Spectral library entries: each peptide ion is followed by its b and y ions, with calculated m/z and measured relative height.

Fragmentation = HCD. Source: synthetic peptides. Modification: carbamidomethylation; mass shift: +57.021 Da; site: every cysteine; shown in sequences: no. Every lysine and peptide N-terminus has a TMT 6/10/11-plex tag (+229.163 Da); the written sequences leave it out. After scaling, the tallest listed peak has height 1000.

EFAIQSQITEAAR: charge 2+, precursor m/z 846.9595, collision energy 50
175.119: 530 y1
246.156: 60 y2
317.193: 170 y3
359.213: 950 b1
446.236: 60 y4
506.281: 720 b2
547.283: 40 y5
577.318: 1000 b3
660.367: 20 y6
690.402: 310 b4
788.426: 10 y7
818.461: 120 b5
875.458: 10 y8
905.493: 30 b6

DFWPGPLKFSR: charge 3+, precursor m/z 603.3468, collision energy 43
175.119: 390 y1
262.151: 70 y2
345.197: 1000 b1
383.742: 20 y4^2+
409.219: 80 y3
488.811: 90 y6^2+
492.266: 820 b2
517.321: 60 y7^2+
565.848: 550 y8^2+
658.887: 70 y9^2+
678.345: 430 b3
700.411: 30 b8^2+
732.422: 50 y10^2+
766.477: 30 y4
775.398: 20 b4
817.461: 50 b10^2+
832.419: 130 b5
879.561: 20 y5
1033.636: 80 y7
1042.556: 10 b7
1130.688: 260 y8

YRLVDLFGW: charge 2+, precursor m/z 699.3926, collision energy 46
205.097: 300 y1
262.119: 190 y2
381.247: 60 b4^2+
393.234: 150 b1
438.761: 1000 b5^2+
495.303: 50 b6^2+
549.335: 170 b2
662.419: 70 b3
761.487: 110 b4
876.514: 690 b5
989.598: 30 b6

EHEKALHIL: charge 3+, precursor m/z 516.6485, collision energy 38
245.186: 60 y2
248.639: 20 b2^2+
313.161: 20 b3^2+
359.213: 40 b1
382.245: 40 y3
491.790: 120 b4^2+
496.272: 30 b2
527.308: 580 b5^2+
583.850: 1000 b6^2+
625.314: 30 b3
652.380: 200 b7^2+
1166.693: 10 b6

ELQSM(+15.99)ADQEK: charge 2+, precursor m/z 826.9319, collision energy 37
359.213: 1000 b1
376.276: 611 y1
472.297: 611 b2
505.318: 222 y2
600.355: 611 b3
633.377: 889 y3
687.387: 306 b4
748.404: 222 y4
819.441: 472 y5
834.423: 56 b5
905.460: 28 b6
1020.487: 83 b7
1053.508: 56 y7
1277.588: 28 b9

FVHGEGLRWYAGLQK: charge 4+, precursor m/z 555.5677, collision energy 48
307.187: 180 b3^2+
335.697: 70 b4^2+
375.884: 80 b8^3+
376.276: 540 y1
377.239: 1000 b1
400.219: 80 b5^2+
428.729: 140 b6^2+
437.910: 10 b9^3+
476.307: 690 b2
485.271: 50 b7^2+
504.334: 250 y2
563.322: 130 b8^2+
613.366: 70 b3
617.418: 20 y3
625.864: 10 y8^2+
656.362: 20 b9^2+
670.387: 20 b4
674.440: 50 y4
737.893: 20 b10^2+
745.477: 30 y5
773.412: 20 b11^2+
799.430: 30 b5
801.923: 10 b12^2+
803.949: 10 y12^2+
856.451: 20 b6
908.540: 10 y6
969.536: 20 b7

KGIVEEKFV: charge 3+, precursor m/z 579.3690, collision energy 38
265.155: 70 y2
294.218: 180 b1^2+
322.728: 390 b2^2+
379.270: 1000 b3^2+
428.805: 500 b4^2+
493.326: 550 b5^2+
557.847: 420 b6^2+
587.428: 90 b1
622.413: 380 y3
736.476: 50 b7^2+
751.455: 300 y4
757.534: 130 b3
856.602: 70 b4
880.498: 420 y5
979.566: 320 y6
985.645: 70 b5
1092.650: 30 y7
1114.687: 70 b6
1149.672: 130 y8

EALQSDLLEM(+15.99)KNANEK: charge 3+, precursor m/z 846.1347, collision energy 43
359.213: 990 b1
376.276: 490 y1
430.250: 1000 b2
505.318: 210 y2
543.334: 650 b3
581.353: 100 y6^2+
619.361: 180 y3
671.393: 330 b4
690.398: 170 y4
758.425: 110 b5
804.441: 190 y5
873.452: 760 b6
986.536: 240 b7
1016.543: 20 b14^2+
1099.620: 130 b8
1161.699: 30 y6
1228.662: 80 b9

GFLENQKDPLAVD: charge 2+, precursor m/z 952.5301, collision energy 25
434.260: 20 b2
514.287: 120 y5
547.344: 30 b3
638.377: 40 b7^2+
676.387: 40 b4
695.890: 1000 b8^2+
744.417: 20 b9^2+
790.430: 20 b5
800.959: 250 b10^2+
836.477: 460 b11^2+
886.011: 750 b12^2+
918.488: 20 b6
986.572: 20 y7
1114.631: 10 y8
1228.673: 20 y9
1275.746: 20 b7
1357.716: 20 y10
1390.773: 60 b8

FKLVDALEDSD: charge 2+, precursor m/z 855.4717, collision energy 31
221.077: 70 y2
336.104: 20 y3
377.239: 40 b1
465.146: 30 y4
531.342: 1000 b5^2+
566.860: 410 b6^2+
578.230: 20 y5
623.402: 380 b7^2+
649.268: 20 y6
687.924: 440 b8^2+
734.497: 40 b2
745.437: 830 b9^2+
788.953: 200 b10^2+
946.649: 40 b4
1061.676: 60 b5
1132.713: 40 b6
1245.797: 30 b7
1333.705: 20 y10
1374.840: 20 b8

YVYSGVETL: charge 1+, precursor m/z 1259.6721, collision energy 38
132.102: 10 y1
233.150: 10 y2
393.234: 1000 b1
492.302: 600 b2
655.365: 240 b3
742.397: 170 b4
799.419: 250 b5
898.487: 70 b6
1027.530: 50 b7
1128.578: 10 b8